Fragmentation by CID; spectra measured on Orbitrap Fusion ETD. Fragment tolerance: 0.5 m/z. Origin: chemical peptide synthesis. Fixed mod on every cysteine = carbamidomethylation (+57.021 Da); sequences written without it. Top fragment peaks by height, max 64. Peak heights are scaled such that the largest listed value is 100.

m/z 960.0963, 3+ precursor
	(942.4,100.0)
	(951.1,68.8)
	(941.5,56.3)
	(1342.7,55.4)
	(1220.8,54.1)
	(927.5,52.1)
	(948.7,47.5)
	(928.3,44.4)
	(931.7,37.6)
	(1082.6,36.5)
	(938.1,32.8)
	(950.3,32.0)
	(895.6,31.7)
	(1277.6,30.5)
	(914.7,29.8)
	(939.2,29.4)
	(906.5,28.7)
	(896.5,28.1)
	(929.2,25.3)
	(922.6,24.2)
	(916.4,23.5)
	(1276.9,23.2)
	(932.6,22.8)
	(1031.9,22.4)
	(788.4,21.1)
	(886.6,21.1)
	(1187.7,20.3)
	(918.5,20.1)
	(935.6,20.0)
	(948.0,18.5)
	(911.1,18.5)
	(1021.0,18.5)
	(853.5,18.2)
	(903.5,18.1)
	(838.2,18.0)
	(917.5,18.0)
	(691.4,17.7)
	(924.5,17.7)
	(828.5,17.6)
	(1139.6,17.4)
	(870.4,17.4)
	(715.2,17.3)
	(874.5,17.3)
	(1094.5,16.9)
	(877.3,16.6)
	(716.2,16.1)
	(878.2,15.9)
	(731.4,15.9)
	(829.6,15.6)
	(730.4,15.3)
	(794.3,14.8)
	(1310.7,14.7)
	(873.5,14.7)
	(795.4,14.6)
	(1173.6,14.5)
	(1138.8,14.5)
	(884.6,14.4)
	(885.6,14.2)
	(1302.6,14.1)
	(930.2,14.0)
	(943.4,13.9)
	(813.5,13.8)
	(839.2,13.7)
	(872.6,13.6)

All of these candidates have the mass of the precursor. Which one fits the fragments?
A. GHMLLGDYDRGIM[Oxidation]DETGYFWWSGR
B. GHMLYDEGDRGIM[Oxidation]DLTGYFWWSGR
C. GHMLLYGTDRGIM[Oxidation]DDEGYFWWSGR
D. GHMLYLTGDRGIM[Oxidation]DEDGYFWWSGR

D, GHMLYLTGDRGIM[Oxidation]DEDGYFWWSGR. Number of matched b and y ions: 11 for A, 12 for B, 17 for C and 21 for D.

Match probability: 99%
Fragment ions:
691.4  y(5)
715.2  b(6)
731.4  b(13) 2+
853.5  b(15) 2+
873.5  b(8)
895.6  y(22) 3+
911.1  b(16) 2+
941.5  y(23) 3+
1021.0  b(18) 2+
1031.9  y(17) 2+
1082.6  y(18) 2+
1094.5  b(19) 2+
1173.6  y(9)
1187.7  b(20) 2+
1220.8  y(20) 2+
1302.6  y(10)
1342.7  y(22) 2+